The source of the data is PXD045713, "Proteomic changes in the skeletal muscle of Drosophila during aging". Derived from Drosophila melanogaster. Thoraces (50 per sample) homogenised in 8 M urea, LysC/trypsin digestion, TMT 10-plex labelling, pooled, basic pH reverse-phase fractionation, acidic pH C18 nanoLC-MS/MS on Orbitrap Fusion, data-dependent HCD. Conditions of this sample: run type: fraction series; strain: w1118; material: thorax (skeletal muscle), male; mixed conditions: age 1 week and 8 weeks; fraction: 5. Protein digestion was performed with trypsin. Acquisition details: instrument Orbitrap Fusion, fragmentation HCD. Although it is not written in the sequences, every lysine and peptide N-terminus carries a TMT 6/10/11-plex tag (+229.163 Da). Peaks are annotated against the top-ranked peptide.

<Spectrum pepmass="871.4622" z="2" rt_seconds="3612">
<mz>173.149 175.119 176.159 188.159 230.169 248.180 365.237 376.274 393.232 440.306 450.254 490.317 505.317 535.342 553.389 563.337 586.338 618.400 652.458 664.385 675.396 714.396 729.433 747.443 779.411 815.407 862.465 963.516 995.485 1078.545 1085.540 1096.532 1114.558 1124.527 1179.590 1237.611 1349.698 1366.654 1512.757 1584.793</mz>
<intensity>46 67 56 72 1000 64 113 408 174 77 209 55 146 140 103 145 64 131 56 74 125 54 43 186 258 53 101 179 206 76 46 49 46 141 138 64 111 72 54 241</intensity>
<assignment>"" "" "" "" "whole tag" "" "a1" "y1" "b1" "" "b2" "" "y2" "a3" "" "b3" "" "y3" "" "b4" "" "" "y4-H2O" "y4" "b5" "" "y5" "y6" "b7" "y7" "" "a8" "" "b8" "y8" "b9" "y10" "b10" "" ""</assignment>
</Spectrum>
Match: YGITDTDELEK - 99%
Chemical formula: C71[13C]8H126N14[15N]2O27
Calculated mass: 1740.9187 Da
Intensity explained: 77%
Measured neutral mass: 1740.910 Da
Residues whose order the peaks leave open: none